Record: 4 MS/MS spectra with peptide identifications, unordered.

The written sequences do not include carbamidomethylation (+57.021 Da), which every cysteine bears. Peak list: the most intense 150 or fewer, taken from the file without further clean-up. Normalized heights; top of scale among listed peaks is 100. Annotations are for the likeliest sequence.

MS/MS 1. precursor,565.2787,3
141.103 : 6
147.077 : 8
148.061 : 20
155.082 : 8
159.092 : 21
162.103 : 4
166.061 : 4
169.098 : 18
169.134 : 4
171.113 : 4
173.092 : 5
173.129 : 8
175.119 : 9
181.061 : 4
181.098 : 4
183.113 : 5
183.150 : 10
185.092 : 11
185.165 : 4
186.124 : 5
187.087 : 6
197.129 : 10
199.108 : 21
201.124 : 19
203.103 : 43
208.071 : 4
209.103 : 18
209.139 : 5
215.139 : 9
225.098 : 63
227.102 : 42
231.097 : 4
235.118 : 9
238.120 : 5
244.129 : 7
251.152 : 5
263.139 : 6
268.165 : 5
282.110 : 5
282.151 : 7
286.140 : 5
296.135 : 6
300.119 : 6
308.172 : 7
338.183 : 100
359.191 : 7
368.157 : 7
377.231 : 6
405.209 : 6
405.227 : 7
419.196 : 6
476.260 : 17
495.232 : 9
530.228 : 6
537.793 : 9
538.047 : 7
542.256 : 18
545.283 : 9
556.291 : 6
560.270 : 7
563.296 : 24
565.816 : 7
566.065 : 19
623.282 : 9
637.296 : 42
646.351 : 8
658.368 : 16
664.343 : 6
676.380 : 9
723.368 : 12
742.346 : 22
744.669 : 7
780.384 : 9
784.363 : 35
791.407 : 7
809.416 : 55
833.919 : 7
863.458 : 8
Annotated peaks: 542.256 -> y5 | 809.416 -> y8 +PAV | 405.209 -> y8(2+) | 225.098 -> b2 +SH | 338.183 -> b3 +L | 637.296 -> b6 +PSD | 784.363 -> b7 +F | 791.407 -> y8-H2O | 268.165 -> PAV internal | 282.110 -> PSD-H2O internal | 296.135 -> HAS internal | 300.119 -> PSD internal | 308.172 -> AVH internal | 405.227 -> PAVH internal | 476.260 -> PAVHA internal | 563.296 -> PAVHAS internal
Putative peptide: SHLPSDFTPAVHASLD
Certainty: 90%
Precursor error: +2.1 ppm

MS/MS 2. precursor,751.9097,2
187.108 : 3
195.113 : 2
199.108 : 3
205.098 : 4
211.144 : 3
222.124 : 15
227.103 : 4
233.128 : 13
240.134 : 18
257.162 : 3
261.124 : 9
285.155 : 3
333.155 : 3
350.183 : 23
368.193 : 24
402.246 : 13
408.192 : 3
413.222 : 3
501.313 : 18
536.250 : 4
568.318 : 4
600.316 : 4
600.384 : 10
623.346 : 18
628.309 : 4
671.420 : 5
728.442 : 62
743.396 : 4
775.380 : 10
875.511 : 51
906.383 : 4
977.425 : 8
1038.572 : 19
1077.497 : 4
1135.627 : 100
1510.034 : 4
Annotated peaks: 402.246 -> y4 | 501.313 -> y5 +V | 600.384 -> y6 +V | 671.420 -> y7 +A | 728.442 -> y8 +G | 875.511 -> y9 +F | 1038.572 -> y10 +Y | 1135.627 -> y11 +P | 568.318 -> y11(2+) | 240.134 -> b2 +[-17.0265]-QK | 368.193 -> b3 +Q | 628.309 -> b5 +PY | 775.380 -> b6 +F | 222.124 -> b2-H2O | 350.183 -> b3-H2O | 408.192 -> b7-NH3(2+) | 600.316 -> a5 | 743.396 -> p-NH3(2+) | 205.098 -> FG internal | 233.128 -> PY-CO internal | 257.162 -> KQ internal | 261.124 -> PY internal | 536.250 -> QPYF internal
Putative peptide: [-17.0265]-QKQPYFGAVVGRVA
Certainty: 99%
Precursor error: +0.5 ppm

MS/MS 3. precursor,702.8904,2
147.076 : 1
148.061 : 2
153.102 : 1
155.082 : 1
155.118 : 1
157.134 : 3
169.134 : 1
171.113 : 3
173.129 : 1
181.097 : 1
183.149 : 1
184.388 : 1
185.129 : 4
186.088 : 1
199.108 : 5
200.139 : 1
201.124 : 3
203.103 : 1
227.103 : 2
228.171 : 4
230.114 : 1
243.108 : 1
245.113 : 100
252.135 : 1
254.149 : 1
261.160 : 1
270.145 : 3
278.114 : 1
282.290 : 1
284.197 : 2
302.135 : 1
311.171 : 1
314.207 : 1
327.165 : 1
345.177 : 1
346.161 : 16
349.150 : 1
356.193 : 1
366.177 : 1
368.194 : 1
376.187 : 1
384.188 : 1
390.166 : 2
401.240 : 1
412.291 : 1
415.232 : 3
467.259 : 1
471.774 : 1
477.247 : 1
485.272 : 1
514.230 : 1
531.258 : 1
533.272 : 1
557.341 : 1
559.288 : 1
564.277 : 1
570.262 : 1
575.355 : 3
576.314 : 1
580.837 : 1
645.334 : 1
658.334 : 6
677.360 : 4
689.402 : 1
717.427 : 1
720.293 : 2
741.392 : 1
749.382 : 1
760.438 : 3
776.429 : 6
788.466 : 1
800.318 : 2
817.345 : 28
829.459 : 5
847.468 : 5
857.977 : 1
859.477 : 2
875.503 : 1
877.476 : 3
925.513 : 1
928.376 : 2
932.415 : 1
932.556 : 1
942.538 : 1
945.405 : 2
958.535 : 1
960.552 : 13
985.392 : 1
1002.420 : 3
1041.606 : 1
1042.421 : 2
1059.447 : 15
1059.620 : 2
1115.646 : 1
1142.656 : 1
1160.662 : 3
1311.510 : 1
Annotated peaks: 148.061 -> y1 +E | 245.113 -> y2 +P | 346.161 -> y3 +T | 185.129 -> b2 +AI | 284.197 -> b3 +V | 412.291 -> b4 +K | 575.355 -> b5 +Y | 689.402 -> b6 +N | 760.438 -> b7 +A | 847.468 -> b8 +S | 960.552 -> b9 +L | 1059.620 -> b10 +V | 1160.662 -> b11 +T | 580.837 -> b11(2+) | 227.103 -> y2-H2O | 557.341 -> b5-H2O | 829.459 -> b8-H2O | 415.232 -> b8-H2O(2+) | 942.538 -> b9-H2O | 471.774 -> b9-H2O(2+) | 1041.606 -> b10-H2O | 1142.656 -> b11-H2O | 157.134 -> a2 | 932.556 -> a9 | 171.113 -> TP-CO internal | 173.129 -> SL-CO internal | 181.097 -> TP-H2O internal | 186.088 -> NA internal | 199.108 -> TP internal | 201.124 -> SL internal | 228.171 -> VK internal | 278.114 -> YN internal | 314.207 -> LVT internal | 349.150 -> YNA internal | 401.240 -> SLVT internal | 477.247 -> KYNA internal
Putative peptide: AIVKYNASLVTPE
Certainty: 99%
Precursor error: +0.2 ppm

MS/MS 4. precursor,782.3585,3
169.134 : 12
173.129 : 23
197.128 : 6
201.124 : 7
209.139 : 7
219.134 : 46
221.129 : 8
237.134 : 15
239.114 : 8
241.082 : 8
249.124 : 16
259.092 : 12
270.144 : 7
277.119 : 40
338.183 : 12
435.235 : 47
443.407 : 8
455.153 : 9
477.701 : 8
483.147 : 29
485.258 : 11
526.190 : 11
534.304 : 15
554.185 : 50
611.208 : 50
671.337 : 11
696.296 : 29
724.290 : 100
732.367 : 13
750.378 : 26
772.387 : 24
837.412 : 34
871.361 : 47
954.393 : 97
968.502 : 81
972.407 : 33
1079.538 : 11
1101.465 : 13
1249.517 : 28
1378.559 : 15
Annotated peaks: 219.134 -> y2 +SI | 671.337 -> y6 | 772.387 -> y7 +T | 968.502 -> y9 +PV | 483.147 -> b4 | 554.185 -> b5 +A | 611.208 -> b6 +G | 724.290 -> b7 +I | 871.361 -> b8 +F | 972.407 -> b9 +T | 201.124 -> y2-H2O | 1079.538 -> y10-H2O | 954.393 -> b9-H2O | 477.701 -> b9-H2O(2+) | 1101.465 -> b10-H2O | 455.153 -> a4 | 526.190 -> a5 | 696.296 -> a7 | 169.134 -> PV-CO internal | 197.128 -> PV internal | 209.139 -> HV-CO internal | 221.129 -> FT-CO internal | 237.134 -> HV internal | 239.114 -> TH internal | 241.082 -> EE-H2O internal | 249.124 -> FT internal | 259.092 -> EE internal | 277.119 -> FE internal | 338.183 -> VTH internal | 435.235 -> PVTH internal | 534.304 -> PVTHV internal
Putative peptide: DDDHAGIFTFEEPVTHVSESI
Certainty: 99%
Precursor error: +1.8 ppm

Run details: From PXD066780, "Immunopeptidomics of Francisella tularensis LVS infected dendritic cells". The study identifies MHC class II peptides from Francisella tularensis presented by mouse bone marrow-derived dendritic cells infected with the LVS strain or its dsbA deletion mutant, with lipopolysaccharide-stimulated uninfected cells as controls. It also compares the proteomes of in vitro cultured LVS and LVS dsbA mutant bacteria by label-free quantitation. The experiment did not involve protease digestion of the sample. Analysis was carried out on Q Exactive.